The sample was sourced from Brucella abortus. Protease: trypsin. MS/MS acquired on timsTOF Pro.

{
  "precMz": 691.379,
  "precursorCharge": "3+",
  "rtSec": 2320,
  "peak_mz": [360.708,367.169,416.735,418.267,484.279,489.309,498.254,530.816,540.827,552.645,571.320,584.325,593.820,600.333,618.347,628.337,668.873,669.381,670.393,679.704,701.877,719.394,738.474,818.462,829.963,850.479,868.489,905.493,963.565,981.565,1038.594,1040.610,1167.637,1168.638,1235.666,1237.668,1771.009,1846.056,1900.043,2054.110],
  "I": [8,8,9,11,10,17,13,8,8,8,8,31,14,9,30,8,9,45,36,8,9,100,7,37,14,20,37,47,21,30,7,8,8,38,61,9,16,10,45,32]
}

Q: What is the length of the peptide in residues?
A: Length: 20 residues.

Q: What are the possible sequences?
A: {"ATEIRVPTLGESVTEATIGK": 0.99}

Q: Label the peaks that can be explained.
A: 418.267 [y4]; 489.309 [y5 +A]; 618.347 [y6 +E]; 719.394 [y7 +T]; 818.462 [y8 +V]; 905.493 [y9 +S]; 701.877 [y14^2]; 1771.009 [y17 +IRV]; 1900.043 [y18 +E]; 571.320 [b5]; 670.393 [b6 +V]; 868.489 [b8 +PT]; 981.565 [b9 +L]; 1038.594 [b10 +G]; 1167.637 [b11 +E]; 584.325 [b11^2]; 600.333 [y6-H2O]; 593.820 [y12-H2O^2]; 850.479 [b8-H2O]; 963.565 [b9-H2O]; 498.254 [int. PTLGE]

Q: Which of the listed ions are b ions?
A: b5, b6, b8, b9, b10 and b11.